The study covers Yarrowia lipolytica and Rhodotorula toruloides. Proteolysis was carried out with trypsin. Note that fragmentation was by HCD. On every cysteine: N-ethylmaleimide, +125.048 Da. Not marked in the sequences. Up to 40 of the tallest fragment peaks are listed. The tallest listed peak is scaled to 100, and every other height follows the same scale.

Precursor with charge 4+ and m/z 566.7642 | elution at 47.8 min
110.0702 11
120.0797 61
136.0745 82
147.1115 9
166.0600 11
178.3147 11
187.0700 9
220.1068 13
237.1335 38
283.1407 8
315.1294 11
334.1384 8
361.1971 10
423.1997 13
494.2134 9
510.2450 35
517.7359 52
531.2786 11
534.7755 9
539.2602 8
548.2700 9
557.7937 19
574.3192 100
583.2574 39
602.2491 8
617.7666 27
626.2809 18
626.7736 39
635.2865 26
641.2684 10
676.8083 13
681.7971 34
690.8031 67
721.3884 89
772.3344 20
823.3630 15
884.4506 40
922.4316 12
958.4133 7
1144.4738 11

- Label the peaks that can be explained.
  147.1115: y1 | 574.3192: y5 | 721.3884: y6 | 361.1971: y6^2+ | 884.4506: y7 | 539.2602: y13^3+ | 237.1335: b2 | 423.1997: b4 | 517.7359: b9^2+ | 583.2574: b10^2+ | 626.7736: b11^2+ | 690.8031: b12^2+ | 772.3344: b13^2+ | 617.7666: b11-18^2+ | 681.7971: b12-18^2+ | 187.0700: int. GE | 315.1294: int. GEQ | 334.1384: int. FGE | 110.0702: immonium H | 120.0797: immonium F | 136.0745: immonium Y

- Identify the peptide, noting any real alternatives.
  VHGEPERNDMSQYFGEQLK
Certainty: high
Alternatives: none

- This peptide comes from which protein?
  5-methyltetrahydropteroyltriglutamate--homocysteine S-methyltransferase (Rt10032_c10g4171, A0A511KL18, Rhodotorula toruloides), residues 492 to 510; the same sequence is also encoded elsewhere (other genes: 3).

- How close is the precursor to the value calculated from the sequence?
  With a calculated m/z of 566.7655, the error comes to -2.2 ppm.

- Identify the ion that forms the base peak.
  m/z 574.3192, ion y5, the last 5 residues (GEQLK), charge 1+.